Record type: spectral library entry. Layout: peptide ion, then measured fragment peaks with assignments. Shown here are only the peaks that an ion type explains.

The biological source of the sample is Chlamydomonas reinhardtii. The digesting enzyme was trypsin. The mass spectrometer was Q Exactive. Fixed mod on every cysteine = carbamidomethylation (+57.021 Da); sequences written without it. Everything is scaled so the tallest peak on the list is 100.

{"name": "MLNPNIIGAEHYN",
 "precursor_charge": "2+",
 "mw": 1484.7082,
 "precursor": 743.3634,
 "mz": [342.152, 359.174, 564.273, 633.259, 683.360, 690.284, 803.368, 1030.495, 1127.536, 1241.605],
 "height": [12, 27, 24, 15, 19, 88, 100, 19, 36, 11],
 "ion": ["b3-NH3", "b3", "y10++", "y5", "b6", "y6", "y7", "y9", "y10", "y11"]}
Est. probability: 99%

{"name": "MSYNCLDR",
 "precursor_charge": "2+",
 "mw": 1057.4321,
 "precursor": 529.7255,
 "mz": [251.103, 403.231, 412.180, 563.263, 660.278, 677.309, 823.336, 840.373, 927.398],
 "height": [9, 37, 23, 10, 6, 77, 7, 36, 100],
 "ion": ["internal SY", "y3", "y6-NH3++", "y4", "y5-NH3", "y5", "y6-NH3", "y6", "y7"]}
Est. probability: 99%